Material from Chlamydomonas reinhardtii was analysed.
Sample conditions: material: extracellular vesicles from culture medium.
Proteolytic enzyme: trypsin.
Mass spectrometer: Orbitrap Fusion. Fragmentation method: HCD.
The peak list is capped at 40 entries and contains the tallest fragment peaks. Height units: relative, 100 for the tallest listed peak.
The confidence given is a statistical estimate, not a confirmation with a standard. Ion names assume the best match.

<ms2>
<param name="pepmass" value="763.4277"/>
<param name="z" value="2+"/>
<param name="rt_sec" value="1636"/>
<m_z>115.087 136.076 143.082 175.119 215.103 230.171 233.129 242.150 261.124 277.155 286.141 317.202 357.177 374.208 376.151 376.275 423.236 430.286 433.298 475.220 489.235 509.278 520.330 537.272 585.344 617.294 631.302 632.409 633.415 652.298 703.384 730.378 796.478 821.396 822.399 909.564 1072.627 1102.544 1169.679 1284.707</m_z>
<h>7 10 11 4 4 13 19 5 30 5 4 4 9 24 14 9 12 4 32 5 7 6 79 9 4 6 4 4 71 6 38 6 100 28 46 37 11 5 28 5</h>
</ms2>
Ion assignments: 376.28 -> y1 +K(tmt) | 433.30 -> y2 +G | 520.33 -> y3 +S | 633.42 -> y4 +L | 796.48 -> y5 +Y | 909.56 -> y6 +L | 1072.63 -> y7 +Y | 1169.68 -> y8 +P | 585.34 -> y8(2+) | 1284.71 -> y9 +D | 143.08 -> b2 +AA | 242.15 -> b3 +V | 357.18 -> b4 +D | 617.29 -> b6 +PY | 730.38 -> b7 +L | 115.09 -> a2 | 215.10 -> int VD | 233.13 -> int PY-CO | 261.12 -> int PY | 277.16 -> int YL | 286.14 -> int AVD | 374.21 -> int PYL | 376.15 -> int DPY | 475.22 -> int VDPY | 489.24 -> int DPYL | 537.27 -> int PYLY | 136.08 -> imm(Y) | 230.17 -> whole tag
Top hit: AAVDPYLYLSGK(tmt)
Confidence in the match: 99%
PTMs: a TMT 6/10/11-plex tag on K12
Elemental formula: C69[13C]4H113N14[15N]O20
Theoretical neutral mass: 1524.8391 Da
Share of listed intensity explained: 78%
Cleavages seen: 10 of 11
Residues whose order the peaks leave open: none